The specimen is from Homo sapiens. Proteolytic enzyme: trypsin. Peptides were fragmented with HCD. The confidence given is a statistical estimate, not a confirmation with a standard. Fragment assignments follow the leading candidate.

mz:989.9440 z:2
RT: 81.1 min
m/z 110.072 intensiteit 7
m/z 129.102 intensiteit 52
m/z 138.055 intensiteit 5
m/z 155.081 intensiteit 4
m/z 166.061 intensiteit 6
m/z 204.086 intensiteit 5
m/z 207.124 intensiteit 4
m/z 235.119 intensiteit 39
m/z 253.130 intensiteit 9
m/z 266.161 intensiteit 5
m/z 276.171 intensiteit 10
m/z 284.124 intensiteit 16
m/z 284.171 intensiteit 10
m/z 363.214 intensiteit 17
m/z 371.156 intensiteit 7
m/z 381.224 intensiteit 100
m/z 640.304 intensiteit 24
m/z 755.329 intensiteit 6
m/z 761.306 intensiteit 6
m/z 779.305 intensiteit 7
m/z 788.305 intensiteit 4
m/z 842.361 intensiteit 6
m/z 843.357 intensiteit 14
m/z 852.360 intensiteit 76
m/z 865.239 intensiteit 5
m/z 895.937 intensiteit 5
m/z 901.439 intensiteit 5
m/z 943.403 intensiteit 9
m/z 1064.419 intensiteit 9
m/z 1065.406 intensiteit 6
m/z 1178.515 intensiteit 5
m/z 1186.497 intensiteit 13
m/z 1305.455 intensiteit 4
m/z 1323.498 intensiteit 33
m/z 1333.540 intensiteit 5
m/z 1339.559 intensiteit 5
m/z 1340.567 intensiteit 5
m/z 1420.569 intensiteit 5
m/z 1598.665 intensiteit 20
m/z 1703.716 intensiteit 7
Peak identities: 110.072 = H immonium | 129.102 = y1-H2O | 155.081 = int. PG | 207.124 = int. PH-CO | 235.119 = int. PH | 266.161 = y2-H2O | 276.171 = b2 | 284.124 = int. PGE | 284.171 = y2 | 363.214 = y3-H2O | 371.156 = int. PGES | 381.224 = y3 | 640.304 = y6 | 755.329 = y7 | 842.361 = y8 | 843.357 = y17-H2O++ | 852.360 = y17++ | 943.403 = y9 | 1186.497 = y12 | 1598.665 = b16 | 1703.716 = y17
Potential peptides:
  FKPGESFGGETSN(deam)SGDPHK (almost certain)
Elemental formula: C85H123N23O32; Theoretical neutral mass: 1977.8704 Da; Matched intensity: 77%; Bonds covered: 8 of 18; Taxon: Homo sapiens; Measured neutral mass: 1977.873 Da; Order taken from the database: F1-K2, P3-F7, G8-E10, S14-D16, H18-K19